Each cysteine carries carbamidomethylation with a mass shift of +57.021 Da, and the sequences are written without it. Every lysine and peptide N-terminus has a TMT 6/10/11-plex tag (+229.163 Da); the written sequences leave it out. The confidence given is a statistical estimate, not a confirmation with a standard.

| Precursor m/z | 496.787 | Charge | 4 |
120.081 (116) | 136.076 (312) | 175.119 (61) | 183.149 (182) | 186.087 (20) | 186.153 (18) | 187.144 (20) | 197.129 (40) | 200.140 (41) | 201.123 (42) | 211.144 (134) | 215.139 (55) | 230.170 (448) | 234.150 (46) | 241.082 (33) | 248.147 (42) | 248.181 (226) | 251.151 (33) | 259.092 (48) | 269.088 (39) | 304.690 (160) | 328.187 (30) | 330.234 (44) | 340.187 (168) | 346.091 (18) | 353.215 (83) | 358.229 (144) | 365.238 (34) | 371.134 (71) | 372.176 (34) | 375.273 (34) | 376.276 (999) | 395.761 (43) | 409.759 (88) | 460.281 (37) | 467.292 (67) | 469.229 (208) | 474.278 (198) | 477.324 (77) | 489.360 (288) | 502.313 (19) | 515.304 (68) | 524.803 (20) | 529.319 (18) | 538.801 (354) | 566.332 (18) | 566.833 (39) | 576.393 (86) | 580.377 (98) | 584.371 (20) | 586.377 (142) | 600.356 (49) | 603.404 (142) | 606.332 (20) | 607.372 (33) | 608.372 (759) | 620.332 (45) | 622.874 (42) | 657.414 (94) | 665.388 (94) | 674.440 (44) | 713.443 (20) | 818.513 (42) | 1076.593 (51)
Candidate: QHIPLEEYAANLK (almost certain)
Modifications: only the fixed ones
Elemental formula: C85[13C]8H148N20[15N]2O25
Share of listed intensity explained: 78%
Cleavages seen: 12 of 12
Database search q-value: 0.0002
Organism: Homo sapiens
Order not fixed by the main ion series: none
Ions assigned:
120.081 (116) <?> | 136.076 (312) <immonium Y> | 175.119 (61) <?> | 183.149 (182) <internal IP-CO> | 186.087 (20) <internal AN> | 186.153 (18) <?> | 187.144 (20) <?> | 197.129 (40) <?> | 200.140 (41) <?> | 201.123 (42) <?> | 211.144 (134) <internal IP> | 215.139 (55) <?> | 230.170 (448) <tag ion> | 234.150 (46) <?> | 241.082 (33) <internal EE-H2O> | 248.147 (42) <b2++> | 248.181 (226) <?> | 251.151 (33) <internal HI> | 259.092 (48) <internal EE> | 269.088 (39) <?> | 304.690 (160) <b3++> | 328.187 (30) <?> | 330.234 (44) <a1> | 340.187 (168) <internal PLE> | 346.091 (18) <?> | 353.215 (83) <b4++> | 358.229 (144) <b1> | 365.238 (34) <?> | 371.134 (71) <?> | 372.176 (34) <internal LEE> | 375.273 (34) <?> | 376.276 (999) <y1> | 395.761 (43) <?> | 409.759 (88) <b5++> | 460.281 (37) <?> | 467.292 (67) <a2> | 469.229 (208) <internal PLEE> | 474.278 (198) <b6++> | 477.324 (77) <?> | 489.360 (288) <y2> | 502.313 (19) <?> | 515.304 (68) <?> | 524.803 (20) <?> | 529.319 (18) <?> | 538.801 (354) <b7++> | 566.332 (18) <?> | 566.833 (39) <?> | 576.393 (86) <?> | 580.377 (98) <a3> | 584.371 (20) <?> | 586.377 (142) <y3-NH3> | 600.356 (49) <?> | 603.404 (142) <y3> | 606.332 (20) <?> | 607.372 (33) <?> | 608.372 (759) <b3> | 620.332 (45) <b8++> | 622.874 (42) <?> | 657.414 (94) <y4-NH3> | 665.388 (94) <?> | 674.440 (44) <y4> | 713.443 (20) <?> | 818.513 (42) <b5> | 1076.593 (51) <b7>

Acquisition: The origin of the sample is Homo sapiens. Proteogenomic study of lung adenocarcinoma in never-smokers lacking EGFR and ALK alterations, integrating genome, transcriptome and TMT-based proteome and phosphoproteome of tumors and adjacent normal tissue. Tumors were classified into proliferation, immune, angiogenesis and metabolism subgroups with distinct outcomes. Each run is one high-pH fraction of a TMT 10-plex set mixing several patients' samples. Proteins were digested with trypsin. Peptides were fragmented with HCD and the spectra were recorded on Q Exactive.